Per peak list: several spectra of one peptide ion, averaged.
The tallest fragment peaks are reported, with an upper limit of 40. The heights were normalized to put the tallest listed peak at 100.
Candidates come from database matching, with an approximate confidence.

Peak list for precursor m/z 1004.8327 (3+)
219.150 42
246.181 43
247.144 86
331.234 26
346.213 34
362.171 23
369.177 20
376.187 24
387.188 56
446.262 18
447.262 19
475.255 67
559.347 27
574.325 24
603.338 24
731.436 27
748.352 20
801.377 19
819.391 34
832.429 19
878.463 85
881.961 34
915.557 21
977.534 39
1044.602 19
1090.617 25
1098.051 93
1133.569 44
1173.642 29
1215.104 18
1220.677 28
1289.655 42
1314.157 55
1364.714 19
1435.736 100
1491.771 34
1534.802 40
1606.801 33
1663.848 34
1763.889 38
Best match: IGTDPTYAPFESKNSQGELVGFDIDLAK
Confidence in the match: strong
Elemental formula: C135H206N32O46; Theoretical neutral mass: 3011.4764 Da; Explained intensity: 30%; Residues the ladder does not order: I1-D4, P5-Y7, P9-N14, S15-E18, G21-D23, L26-K28
Ion assignments: 331.234 y3, 362.171 internal PTY, 369.177 b4-H2O, 376.187 internal FDI, 387.188 b4, 446.262 y4, 559.347 y5, 748.352 b7, 801.377 b8-H2O, 819.391 b8, 878.463 y8, 977.534 y9, 1090.617 y10, 1491.771 y14

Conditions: The sample derives from Escherichia coli. Fragmentation = HCD.